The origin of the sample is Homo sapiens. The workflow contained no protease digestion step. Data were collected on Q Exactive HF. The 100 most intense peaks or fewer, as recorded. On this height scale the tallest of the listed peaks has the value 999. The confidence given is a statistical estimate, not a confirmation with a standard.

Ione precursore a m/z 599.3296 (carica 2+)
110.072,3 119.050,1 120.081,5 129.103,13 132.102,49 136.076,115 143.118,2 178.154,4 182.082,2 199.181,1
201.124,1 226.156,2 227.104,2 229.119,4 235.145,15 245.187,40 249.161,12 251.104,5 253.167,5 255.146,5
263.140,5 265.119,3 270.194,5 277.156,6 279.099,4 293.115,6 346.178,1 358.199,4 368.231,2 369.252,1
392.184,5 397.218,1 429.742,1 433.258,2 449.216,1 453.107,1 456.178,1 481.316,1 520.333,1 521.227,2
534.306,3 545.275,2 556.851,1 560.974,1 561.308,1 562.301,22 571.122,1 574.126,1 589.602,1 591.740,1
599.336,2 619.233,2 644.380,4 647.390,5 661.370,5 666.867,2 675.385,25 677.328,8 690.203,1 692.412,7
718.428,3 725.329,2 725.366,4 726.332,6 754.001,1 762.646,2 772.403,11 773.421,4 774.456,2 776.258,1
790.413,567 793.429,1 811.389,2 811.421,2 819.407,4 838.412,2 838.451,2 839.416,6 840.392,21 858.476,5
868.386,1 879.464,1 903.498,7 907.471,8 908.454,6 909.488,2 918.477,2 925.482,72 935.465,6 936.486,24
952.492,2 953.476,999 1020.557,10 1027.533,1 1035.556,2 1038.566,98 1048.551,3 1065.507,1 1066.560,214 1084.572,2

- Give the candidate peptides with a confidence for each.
  IRYELDYIL
Estimated probability: 99%
Next best: n/a

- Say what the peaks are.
  - y1+, 132.102
- immonium Y, 136.076
- LD-CO internal, 201.124
- LD internal, 229.119
- y2+, 245.187
- YI-CO internal, 249.161
- DY-CO internal, 251.104
- b2-NH3+, 253.167
- YE-CO internal, 265.119
- b2+, 270.194
- YI internal, 277.156
- DY internal, 279.099
- YE internal, 293.115
- LDY internal, 392.184
- b3+, 433.258
- RYE internal, 449.216
- YELD internal, 521.227
- a4+, 534.306
- b4-NH3+, 545.275
- b4+, 562.301
- precursor++, 599.336
- a5+, 647.390
- b5+, 675.385
- b6-H2O+, 772.403
- b6+, 790.413
- a7+, 925.482
- b7-H2O+, 935.465
- b7+, 953.476
- a8+, 1038.566
- b8-H2O+, 1048.551
- b8+, 1066.560
- y8+, 1084.572

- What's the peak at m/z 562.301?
  At m/z 562.301: b4+, corresponding to the first 4 residues (IRYE), charge 1+.